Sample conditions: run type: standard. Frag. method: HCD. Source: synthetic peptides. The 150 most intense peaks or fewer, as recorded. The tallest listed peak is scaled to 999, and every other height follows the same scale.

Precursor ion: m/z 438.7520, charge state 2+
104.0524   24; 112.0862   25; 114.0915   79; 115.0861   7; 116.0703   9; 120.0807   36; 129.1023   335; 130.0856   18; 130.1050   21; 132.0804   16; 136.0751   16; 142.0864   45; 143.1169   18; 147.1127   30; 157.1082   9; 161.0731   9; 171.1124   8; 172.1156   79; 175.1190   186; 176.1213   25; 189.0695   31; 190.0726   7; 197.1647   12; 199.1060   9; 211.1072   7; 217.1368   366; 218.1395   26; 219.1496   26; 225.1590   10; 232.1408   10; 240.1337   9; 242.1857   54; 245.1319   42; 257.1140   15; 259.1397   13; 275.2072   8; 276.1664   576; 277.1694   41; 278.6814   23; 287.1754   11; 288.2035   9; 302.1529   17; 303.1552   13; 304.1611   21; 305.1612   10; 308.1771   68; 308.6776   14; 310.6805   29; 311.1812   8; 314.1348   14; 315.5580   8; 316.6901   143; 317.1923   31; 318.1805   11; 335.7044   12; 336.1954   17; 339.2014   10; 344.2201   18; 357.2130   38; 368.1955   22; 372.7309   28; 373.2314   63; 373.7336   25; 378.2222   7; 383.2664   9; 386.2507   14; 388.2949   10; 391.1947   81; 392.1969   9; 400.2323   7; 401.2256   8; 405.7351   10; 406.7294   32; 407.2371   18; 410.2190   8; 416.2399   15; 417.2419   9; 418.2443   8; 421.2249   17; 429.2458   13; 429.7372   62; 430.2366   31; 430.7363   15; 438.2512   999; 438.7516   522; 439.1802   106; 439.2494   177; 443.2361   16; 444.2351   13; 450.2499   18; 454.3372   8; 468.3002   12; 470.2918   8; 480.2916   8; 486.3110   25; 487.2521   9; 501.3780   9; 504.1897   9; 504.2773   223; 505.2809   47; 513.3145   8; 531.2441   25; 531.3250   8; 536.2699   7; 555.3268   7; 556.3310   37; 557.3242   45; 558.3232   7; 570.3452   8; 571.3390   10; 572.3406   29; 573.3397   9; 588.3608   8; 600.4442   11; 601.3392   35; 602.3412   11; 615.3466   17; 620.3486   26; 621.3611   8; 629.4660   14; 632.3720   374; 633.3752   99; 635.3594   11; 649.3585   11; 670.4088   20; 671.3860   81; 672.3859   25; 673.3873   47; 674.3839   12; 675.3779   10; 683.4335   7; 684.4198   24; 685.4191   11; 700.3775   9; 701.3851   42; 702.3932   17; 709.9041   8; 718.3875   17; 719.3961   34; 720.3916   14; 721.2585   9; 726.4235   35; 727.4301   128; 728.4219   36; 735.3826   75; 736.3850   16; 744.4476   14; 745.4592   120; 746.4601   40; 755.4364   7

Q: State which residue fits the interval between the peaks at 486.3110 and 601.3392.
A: The interval measures 115.0282 and matches aspartate (D), residue mass 115.0269.

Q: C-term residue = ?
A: R, arginine.

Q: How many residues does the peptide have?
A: The peptide is 7 residues long.

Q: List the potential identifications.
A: MLKLDTR
Reliability: secure, 99%

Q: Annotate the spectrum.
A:
104.0524 Imm-M
112.0862 Imm-R-NH3
157.1082 y1-H2O
175.1190 y1
176.1213 y1 isotope
217.1368 a2
218.1395 a2 isotope
242.1857 internal LK
245.1319 b2
259.1397 y2-NH3
276.1664 y2
277.1694 y2 isotope
308.1771 y5-NH3²⁺
308.6776 y5-NH3²⁺ isotope
316.6901 y5²⁺
317.1923 y5²⁺ isotope
357.2130 internal KLD
391.1947 y3
392.1969 y3 isotope
438.7516 parent²⁺
439.2494 parent²⁺ isotope
468.3002 b4-H2O
486.3110 b4
487.2521 y4-NH3
504.2773 y4
505.2809 y4 isotope
573.3397 a5
601.3392 b5
602.3412 b5 isotope
615.3466 y5-NH3
632.3720 y5
633.3752 y5 isotope
745.4592 y6
746.4601 y6 isotope

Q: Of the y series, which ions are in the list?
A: y1, y2, y3, y4, y5 and y6.

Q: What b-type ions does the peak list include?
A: b2, b4 and b5.

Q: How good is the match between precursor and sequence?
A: Calculation gives m/z 438.7522, hence an error of -0.5 ppm.

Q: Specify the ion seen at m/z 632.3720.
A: Identity of m/z 632.3720: y5 - the last 5 residues (KLDTR), charge 1+.